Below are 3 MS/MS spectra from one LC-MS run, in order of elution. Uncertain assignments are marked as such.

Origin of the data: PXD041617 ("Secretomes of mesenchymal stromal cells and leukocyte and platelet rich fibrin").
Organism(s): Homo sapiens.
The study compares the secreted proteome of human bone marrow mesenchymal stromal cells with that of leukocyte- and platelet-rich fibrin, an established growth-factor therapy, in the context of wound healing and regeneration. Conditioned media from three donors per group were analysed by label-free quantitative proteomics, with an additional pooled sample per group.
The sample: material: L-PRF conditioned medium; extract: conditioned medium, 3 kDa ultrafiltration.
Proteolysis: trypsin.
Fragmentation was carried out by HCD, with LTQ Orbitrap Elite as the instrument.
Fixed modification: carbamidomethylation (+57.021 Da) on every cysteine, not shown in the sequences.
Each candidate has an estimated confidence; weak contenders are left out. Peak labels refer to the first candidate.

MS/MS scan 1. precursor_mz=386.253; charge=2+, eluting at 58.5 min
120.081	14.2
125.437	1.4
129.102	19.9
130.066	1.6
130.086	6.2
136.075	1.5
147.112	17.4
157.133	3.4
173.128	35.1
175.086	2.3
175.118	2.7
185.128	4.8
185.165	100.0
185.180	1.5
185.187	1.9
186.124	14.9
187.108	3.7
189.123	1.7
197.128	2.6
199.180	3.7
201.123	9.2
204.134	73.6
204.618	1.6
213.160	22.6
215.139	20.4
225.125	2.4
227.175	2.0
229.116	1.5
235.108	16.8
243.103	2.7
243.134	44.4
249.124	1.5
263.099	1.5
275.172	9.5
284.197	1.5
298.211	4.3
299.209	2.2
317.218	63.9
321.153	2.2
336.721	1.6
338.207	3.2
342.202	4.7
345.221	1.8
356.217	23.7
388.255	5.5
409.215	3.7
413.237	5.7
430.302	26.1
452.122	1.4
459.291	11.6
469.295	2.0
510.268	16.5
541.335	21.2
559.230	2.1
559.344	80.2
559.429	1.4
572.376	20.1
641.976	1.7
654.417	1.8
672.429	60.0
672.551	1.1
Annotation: 147.112 y1 | 204.134 y2 | 317.218 y3 | 430.302 y4 | 559.344 y5 | 672.429 y6 | 336.721 y6++ | 213.160 b2 | 342.202 b3 | 129.102 y1-H2O | 130.086 y1-NH3 | 186.124 y2-H2O | 187.108 y2-NH3 | 299.209 y3-H2O | 541.335 y5-H2O | 654.417 y6-H2O | 185.165 a2 | 199.180 IL-CO internal | 215.139 LE-CO internal | 225.125 LE-H2O internal | 227.175 IL internal | 243.134 LE internal | 284.197 ILG internal | 338.207 LEI-H2O internal | 356.217 LEI internal | 413.237 EILG internal
Leading candidate: VLEILGK - probable, 95%
Elemental formula: C36H66N8O10
Bonds covered: 6 of 6
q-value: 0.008
Stretches of unproven order: none

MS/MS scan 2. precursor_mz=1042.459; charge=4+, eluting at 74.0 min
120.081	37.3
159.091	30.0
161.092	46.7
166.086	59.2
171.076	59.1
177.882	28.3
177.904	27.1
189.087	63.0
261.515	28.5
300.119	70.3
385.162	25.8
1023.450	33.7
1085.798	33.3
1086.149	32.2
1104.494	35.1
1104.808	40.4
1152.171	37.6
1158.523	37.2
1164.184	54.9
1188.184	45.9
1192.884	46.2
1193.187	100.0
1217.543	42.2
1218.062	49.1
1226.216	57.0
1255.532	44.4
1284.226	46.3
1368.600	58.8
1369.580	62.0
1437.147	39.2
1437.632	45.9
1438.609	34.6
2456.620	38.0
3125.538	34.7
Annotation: no assignments
Leading candidate: unknown

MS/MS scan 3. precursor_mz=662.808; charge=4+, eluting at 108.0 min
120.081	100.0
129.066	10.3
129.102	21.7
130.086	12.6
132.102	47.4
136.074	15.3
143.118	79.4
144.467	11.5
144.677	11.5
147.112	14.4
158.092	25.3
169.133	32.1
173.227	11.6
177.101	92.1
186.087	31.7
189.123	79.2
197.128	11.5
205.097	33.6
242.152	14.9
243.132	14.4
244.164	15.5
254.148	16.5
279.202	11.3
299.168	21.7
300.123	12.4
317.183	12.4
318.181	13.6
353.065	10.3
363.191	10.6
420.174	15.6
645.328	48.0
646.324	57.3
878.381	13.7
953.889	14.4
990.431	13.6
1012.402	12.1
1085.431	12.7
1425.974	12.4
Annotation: no assignments
Leading candidate: unknown